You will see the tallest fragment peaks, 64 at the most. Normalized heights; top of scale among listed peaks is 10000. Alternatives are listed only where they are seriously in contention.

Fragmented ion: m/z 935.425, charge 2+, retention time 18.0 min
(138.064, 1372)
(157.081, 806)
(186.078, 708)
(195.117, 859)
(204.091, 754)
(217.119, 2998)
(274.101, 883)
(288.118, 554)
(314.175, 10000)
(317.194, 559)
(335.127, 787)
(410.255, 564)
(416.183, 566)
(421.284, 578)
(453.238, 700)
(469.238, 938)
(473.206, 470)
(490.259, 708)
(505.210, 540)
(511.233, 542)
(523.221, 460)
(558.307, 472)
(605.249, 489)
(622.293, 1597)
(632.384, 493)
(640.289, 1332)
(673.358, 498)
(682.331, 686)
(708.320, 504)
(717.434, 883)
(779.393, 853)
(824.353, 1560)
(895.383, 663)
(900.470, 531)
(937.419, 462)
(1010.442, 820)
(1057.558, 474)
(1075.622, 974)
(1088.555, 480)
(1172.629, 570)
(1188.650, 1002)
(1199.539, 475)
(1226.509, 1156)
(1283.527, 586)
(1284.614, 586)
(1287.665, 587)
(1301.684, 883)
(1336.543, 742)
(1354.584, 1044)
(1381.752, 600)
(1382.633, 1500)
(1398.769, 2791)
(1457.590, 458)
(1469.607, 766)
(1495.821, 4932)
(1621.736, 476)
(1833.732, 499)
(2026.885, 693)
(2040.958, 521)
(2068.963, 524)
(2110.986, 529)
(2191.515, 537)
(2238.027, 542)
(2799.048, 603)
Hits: {"SPHSNVSDWSEGVSSPPT": 0.99}
Modifications: none | Calculated mass: 1868.8177 Da | Matched intensity: 38% | Bonds covered: 10 of 17 | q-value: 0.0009 | Protein: Neurogenic locus notch homolog protein 1 (NOTCH1, P46531) | Species: Homo sapiens
Fragment annotation: 314.175 = y3 | 217.119 = y2 | 622.293 = b6 | 824.353 = b8 | 1382.633 = b13 | 1226.509 = b11 | 274.101 = int. SEG | 1010.442 = b9 | 1469.607 = b14 | 1283.527 = b12 | 416.183 = int. NVSD | 505.210 = b5-H2O | 605.249 = b6-NH3 | 523.221 = b5

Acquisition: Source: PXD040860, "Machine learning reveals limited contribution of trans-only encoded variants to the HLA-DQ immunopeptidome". The sample was obtained from Homo sapiens. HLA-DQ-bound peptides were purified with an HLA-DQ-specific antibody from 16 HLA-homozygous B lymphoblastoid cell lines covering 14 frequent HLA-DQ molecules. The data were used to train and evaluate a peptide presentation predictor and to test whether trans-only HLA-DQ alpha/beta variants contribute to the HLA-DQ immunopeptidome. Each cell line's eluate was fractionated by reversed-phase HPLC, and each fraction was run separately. Sample details: run type: fraction series; strain: IHW09100; material: HLA-homozygous B lymphoblastoid cells; medium: RPMI with 15% fetal bovine serum and sodium pyruvate; extract: HLA-DQ-bound peptides (SPVL3 antibody affinity eluate); fraction: RP-HPLC fraction 19. Which protease was used? None; the peptides were measured undigested. The instrument in this experiment was TripleTOF 5600.